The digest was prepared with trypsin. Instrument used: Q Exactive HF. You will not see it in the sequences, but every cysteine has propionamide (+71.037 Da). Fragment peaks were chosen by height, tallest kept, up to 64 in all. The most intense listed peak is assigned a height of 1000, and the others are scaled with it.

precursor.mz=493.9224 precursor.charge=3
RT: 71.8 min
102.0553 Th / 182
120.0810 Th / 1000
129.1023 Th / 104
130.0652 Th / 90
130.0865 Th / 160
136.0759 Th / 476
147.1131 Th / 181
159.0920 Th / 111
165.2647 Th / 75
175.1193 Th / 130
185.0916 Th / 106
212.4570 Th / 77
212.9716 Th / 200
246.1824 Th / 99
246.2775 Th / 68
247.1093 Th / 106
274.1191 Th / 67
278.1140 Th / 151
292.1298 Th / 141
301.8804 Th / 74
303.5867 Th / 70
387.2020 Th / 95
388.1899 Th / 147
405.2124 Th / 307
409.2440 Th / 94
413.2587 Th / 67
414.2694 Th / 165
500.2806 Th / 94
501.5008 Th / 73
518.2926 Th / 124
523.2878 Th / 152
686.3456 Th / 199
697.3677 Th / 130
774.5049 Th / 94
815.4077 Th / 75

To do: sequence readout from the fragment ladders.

The precursor ion at m/z 493.9224 carries charge 3+, so its neutral mass is 1478.745 Da.

Start at 19.018 (water plus a proton) and follow the y series from the C-terminus:
y1 147.1131: +128.0953 = K
y2 246.1824: +99.0693 = V
y3 409.2440: +163.0616 = Y
y4 523.2878: +114.0438 = N
y5 686.3456: +163.0578 = Y
y6 815.4077: +129.0621 = E
Last y ion to whole peptide (MH+): 664.34 = a gap (residues unknown)

b ions read from the N-terminal end; the starting point is a proton (1.007):
b2 292.1298: +291.1225 = a gap that may be Q + Y (this step gives no order)
b3 405.2124: +113.0826 = L/I
b4 518.2926: +113.0802 = L/I

Between the cleavages of b 518.2926 and y 815.4077, by the precursor mass: 147.06 = F

The steps fix {291.1225}LLFEYNYVK, where a mass stands for residues that they leave open. L is written for L/I.

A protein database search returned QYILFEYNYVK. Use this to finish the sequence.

291.1225: QY, 291.122 by calculation
Whole peptide: calculated 1478.745 Da, measured 1478.745.

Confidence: 99%
Peaks accounted for: immonium E 102.06; immonium F 120.08; y(1)-H2O 129.10; y(1)-NH3 130.09; immonium Y 136.08; y(1) 147.11; y(2) 246.18; b(2)-H2O 274.12; int. YN 278.11; b(2) 292.13; b(3)-H2O 387.20; b(3)-NH3 388.19; b(3) 405.21; y(3) 409.24; b(4)-H2O 500.28; b(4) 518.29; y(4) 523.29; y(5) 686.35; y(6) 815.41